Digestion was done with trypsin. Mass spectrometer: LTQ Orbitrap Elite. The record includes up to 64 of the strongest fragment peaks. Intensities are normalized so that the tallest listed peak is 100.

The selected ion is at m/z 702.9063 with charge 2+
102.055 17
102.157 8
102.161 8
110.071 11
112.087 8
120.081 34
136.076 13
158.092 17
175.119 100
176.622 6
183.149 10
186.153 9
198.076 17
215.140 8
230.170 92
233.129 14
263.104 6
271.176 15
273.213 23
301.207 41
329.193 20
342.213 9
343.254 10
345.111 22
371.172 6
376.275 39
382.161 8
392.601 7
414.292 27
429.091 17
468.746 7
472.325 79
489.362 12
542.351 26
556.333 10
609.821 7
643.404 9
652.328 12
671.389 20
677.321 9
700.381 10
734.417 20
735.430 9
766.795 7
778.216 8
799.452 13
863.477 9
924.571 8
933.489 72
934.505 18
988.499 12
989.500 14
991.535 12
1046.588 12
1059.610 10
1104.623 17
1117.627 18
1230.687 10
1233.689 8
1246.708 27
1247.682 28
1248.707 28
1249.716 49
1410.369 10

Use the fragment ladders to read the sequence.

At charge 2+, a precursor m/z of 702.9063 gives a neutral mass of 1403.798 Da.

y ions: C-terminus first, starting mass water plus a proton (19.018):
y1 175.119: +156.101 = R
y(n) 472.325: +297.206 = a gap (residues unknown)
y(n) 734.417: +262.092 = a gap consistent with D + F, or M + M
y(n) 863.477: +129.060 = E
y(n) 991.535: +128.058 = Q
y(n) 1104.623: +113.088 = L/I
Last y ion to whole peptide (MH+): 300.18 = A with the terminal +229.16

b series read N-terminus first; origin at a proton (1.007):
b1 301.207: +300.200 = A with the terminal +229.16
b2 414.292: +113.085 = L/I
b3 542.351: +128.059 = Q
b4 671.389: +129.038 = E
b6 933.489: +262.100 = a gap consistent with D + F, or M + M
b7 1046.588: +113.099 = L/I
b8 1117.627: +71.039 = A
The whole peptide (MH+ - H2O) lies 269.17 above the last b ion, matching a gap consistent with L/I + R

The complement of y 175.119 lies 113.07 from b 1117.627: L/I

These singly charged ions give only part of the sequence: [+229.1629]-ALQE[262.100]LALR. L = Leu or Ile.

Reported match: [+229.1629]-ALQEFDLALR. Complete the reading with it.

262.100 Da is FD, whose residues add up to 262.095.
The peptide's calculated mass is 1403.798 Da.

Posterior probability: 99%
Matched peaks: imm. E 102.055 | imm. R-NH3 112.087 | imm. F 120.081 | y1-NH3 158.092 | y1 175.119 | cleaved tag 230.170 | FD internal 263.104 | y2-NH3 271.176 | a1 273.213 | b1 301.207 | y3-NH3 342.213 | b2 414.292 | y4 472.325 | b3 542.351 | b4 671.389 | y6 734.417 | y7 863.477 | b6 933.489 | y8 991.535 | b7 1046.588 | y9 1104.623 | b8 1117.627 | b9 1230.687